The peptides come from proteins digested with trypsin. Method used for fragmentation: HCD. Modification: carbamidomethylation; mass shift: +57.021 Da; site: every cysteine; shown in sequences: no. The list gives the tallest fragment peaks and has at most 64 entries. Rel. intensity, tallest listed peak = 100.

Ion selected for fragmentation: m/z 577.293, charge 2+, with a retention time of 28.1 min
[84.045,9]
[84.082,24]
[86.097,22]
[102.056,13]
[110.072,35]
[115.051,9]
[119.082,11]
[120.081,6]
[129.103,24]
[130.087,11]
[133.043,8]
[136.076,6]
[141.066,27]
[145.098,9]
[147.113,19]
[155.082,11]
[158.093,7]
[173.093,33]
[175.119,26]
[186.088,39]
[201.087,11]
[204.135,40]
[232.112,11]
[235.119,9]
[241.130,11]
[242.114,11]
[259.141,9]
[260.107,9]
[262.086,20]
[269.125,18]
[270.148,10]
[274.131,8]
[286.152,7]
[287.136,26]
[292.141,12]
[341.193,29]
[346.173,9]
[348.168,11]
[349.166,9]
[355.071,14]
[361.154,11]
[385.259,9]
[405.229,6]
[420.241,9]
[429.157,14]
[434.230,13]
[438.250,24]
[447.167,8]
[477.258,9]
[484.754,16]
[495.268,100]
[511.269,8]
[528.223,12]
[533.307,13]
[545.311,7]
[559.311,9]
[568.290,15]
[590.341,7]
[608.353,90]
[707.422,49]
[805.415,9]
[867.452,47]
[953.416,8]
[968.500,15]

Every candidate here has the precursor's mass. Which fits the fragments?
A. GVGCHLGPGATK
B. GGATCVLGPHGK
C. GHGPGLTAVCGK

It's B: GGATCVLGPHGK.

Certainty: 99%
Assigned peaks: 495.268 = y5; 608.353 = y6; 707.422 = y7; 867.452 = y8; 204.135 = y2; 186.088 = b3; 110.072 = imm H; 173.093 = internal AT; 341.193 = y3; 287.136 = b4; 438.250 = y4; 129.103 = y1-H2O; 84.082 = imm K-NH3; 86.097 = imm L/I; 262.086 = internal TC; 147.113 = y1; 269.125 = b4-H2O; 484.754 = y9(2+); 568.290 = precursor-H2O(2+); 968.500 = y9; 429.157 = b5-H2O; 434.230 = y8(2+); 292.141 = internal GPH; 528.223 = b6-H2O; 155.082 = internal GP; 130.087 = y1-NH3; 232.112 = internal CV-CO; 361.154 = internal TCV; 145.098 = internal AT-CO; 115.051 = b2; 235.119 = internal PH; 260.107 = internal CV; 259.141 = a4; 447.167 = b5; 511.269 = y10-H2O(2+); 133.043 = imm C(cam); 158.093 = a3; 405.229 = internal LGPH